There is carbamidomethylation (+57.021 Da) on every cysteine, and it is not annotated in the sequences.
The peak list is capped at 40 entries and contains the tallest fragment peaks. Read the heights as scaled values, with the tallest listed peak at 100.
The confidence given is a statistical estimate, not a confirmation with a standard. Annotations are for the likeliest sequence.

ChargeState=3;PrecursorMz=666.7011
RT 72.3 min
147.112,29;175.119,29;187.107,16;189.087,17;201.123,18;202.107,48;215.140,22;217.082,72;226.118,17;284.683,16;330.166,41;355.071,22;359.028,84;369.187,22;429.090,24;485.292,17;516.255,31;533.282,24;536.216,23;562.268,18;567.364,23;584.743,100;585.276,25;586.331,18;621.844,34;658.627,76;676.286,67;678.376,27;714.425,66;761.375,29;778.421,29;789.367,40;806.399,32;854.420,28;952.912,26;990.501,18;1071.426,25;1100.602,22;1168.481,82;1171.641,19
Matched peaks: 175.119 [y1]; 189.087 [a2]; 217.082 [b2]; 330.166 [b3]; 586.331 [y12++]; 621.844 [y13++]; 714.425 [y7]; 778.421 [y16++]; 1100.602 [y11]; 1171.641 [y12]
First choice: SELIEAIAASADIPKAAATR (prob. 0.90)
Modifications: none
Molecular formula: C86H148N24O30
Monoisotopic mass: 1997.0793 Da
Bond coverage: 8 of 19
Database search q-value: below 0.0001
Measured neutral mass: 1997.081 Da

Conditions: Digestion was done with trypsin. Acquisition: HCD on Q Exactive HF-X.